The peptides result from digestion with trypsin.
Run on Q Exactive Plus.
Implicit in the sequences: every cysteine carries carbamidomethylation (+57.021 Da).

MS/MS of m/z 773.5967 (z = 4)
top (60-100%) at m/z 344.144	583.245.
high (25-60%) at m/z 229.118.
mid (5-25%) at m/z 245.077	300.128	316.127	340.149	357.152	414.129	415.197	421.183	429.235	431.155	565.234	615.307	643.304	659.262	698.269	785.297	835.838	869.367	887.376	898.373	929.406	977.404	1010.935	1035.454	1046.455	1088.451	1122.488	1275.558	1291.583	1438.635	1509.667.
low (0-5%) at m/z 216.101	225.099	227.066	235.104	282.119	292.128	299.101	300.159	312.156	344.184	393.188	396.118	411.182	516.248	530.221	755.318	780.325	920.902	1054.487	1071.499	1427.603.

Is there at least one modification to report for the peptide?
None.

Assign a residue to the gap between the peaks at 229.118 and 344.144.
The gap equals 115.026 and corresponds to aspartate (D), which has a residue mass of 115.027.

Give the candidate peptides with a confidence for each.
- LDDLWEDIAYGLQDQGHSHLSDPEGHSG [confident]

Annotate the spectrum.
225.099 internal-HS, 227.066 internal-ED-H2O, 229.118 b2, 245.077 internal-ED, 282.119 y3-H2O, 292.128 y6^2, 300.128 y3, 316.127 internal-WE, 344.144 b3, 357.152 y4, 415.197 internal-DLW, 421.183 internal-PEGH, 431.155 internal-WED, 530.221 internal-DDLW, 565.234 y6-H2O, 583.245 y6, 643.304 b5, 698.269 y7, 780.325 y15^2, 785.297 y8, 835.838 y16-NH3^2, 869.367 b7-H2O, 887.376 b7, 898.373 y9, 920.902 y18-NH3^2, 929.406 y18^2, 1010.935 y19^2, 1035.454 y10, 1046.455 y20^2, 1071.499 b9, 1122.488 y11, 1291.583 b11, 1427.603 y14-NH3

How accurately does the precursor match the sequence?
theoretical_mz=773.5971; error=-0.5 ppm.

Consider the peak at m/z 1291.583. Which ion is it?
The ion b11 gives the peak at m/z 1291.583; it corresponds to the first 11 residues (LDDLWEDIAYG), charge 1+.

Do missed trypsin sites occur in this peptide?
No, none.

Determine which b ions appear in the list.
b2, b3, b5, b7, b9 and b11.